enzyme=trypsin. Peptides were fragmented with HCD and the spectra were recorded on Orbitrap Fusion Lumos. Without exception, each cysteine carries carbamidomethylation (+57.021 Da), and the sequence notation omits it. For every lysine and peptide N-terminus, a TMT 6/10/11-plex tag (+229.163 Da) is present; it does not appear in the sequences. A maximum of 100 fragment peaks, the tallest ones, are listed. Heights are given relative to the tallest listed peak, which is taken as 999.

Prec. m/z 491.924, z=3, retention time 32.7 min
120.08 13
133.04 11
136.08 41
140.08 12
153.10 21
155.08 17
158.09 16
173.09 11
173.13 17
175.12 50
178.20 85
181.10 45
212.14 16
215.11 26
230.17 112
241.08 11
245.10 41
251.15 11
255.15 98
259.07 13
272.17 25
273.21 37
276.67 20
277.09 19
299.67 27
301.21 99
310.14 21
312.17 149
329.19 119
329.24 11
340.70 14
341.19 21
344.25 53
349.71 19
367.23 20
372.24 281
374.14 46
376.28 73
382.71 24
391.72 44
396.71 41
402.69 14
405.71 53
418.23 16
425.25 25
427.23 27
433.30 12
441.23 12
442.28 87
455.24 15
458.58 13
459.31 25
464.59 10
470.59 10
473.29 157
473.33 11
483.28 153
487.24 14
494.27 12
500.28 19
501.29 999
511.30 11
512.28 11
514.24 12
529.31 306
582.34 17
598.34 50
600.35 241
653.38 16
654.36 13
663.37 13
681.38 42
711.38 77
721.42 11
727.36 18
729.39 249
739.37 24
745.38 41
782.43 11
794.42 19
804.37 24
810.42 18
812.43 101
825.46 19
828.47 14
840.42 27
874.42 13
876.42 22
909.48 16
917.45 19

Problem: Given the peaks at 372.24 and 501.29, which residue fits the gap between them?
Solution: A residue mass of 129.04, that of glutamate (E), matches the observed gap of 129.05.

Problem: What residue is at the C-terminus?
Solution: R (arginine).

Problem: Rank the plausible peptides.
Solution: AAEPM[+15.9949]EASLGPR 99%

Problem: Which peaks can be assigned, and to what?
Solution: b_3 (501.29) | y_5 (529.31) | b_2 (372.24) | y_7 (729.39) | y_6 (600.35) | a_3 (473.29) | b_3-H2O (483.28) | y_3-NH3 (312.17) | y_3 (329.19) | intact tag (230.17) | y_8-CH4SO (812.43) | b_1 (301.21) | y_2-NH3 (255.15) | y_4 (442.28) | y_7-H2O (711.38) | a_2 (344.25) | y_1 (175.12) | b_4 (598.34) | int. EPM[+15.9949] (374.14) | b_5-CH4SO (681.38) | int. PM[+15.9949] (245.10) | b_5 (745.38) | a_1 (273.21) | y_2 (272.17) | y_4-NH3 (425.25) | y_8 (876.42) | int. M[+15.9949]E (277.09) | b_5-H2O (727.36) | b_6-CH4SO (810.42) | y_6-H2O (582.34) | int. GP (155.08) | y_9-CH4SO (909.48) | y_1-NH3 (158.09) | y_9-CH4SO^2 (455.24) | y_9^2 (487.24) | int. M[+15.9949]E-H2O (259.07) | b_6 (874.42) | y_5-NH3 (512.28) | y_5-H2O (511.30) | prec-CH4SO^3 (470.59)

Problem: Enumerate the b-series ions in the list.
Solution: b1, b2, b3, b4, b5 and b6.

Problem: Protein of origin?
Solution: Thioredoxin domain-containing protein 15 (Txndc15, Q6P6J9), residues 62 to 73.

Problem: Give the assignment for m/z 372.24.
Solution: You are looking at b_2 at m/z 372.24, which corresponds to the first 2 residues (AA), charge 1+.